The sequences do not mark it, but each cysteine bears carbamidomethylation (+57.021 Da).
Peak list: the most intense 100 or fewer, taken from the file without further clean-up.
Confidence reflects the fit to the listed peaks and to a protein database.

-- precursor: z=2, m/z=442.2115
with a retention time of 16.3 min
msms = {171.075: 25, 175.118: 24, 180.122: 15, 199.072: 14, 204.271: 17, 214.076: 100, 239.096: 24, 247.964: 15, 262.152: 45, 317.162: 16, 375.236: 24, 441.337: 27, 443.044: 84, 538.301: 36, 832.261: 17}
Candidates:
#1 ESEYISR (confidence 0.99)
Molecular formula: C37H58N10O15 | Monoisotopic mass: 882.4083 Da | Error: +0.2 ppm | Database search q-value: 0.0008 | Protein: UPF0182 protein Rv3193c (Rv3193c, P9WFL3) | Taxon: Mycobacterium tuberculosis
Peak identities: 175.118 y1 | 262.152 y2 | 375.236 y3 | 538.301 y4 | 199.072 b2-H2O

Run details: The sample originates from Mycobacterium tuberculosis. Sample conditions: material: cells; medium: Middlebrook 7H9 with OADC; extract: whole-cell lysate, in-gel trypsin digest. Proteolysis was carried out with trypsin. Acquisition instrument: Q Exactive.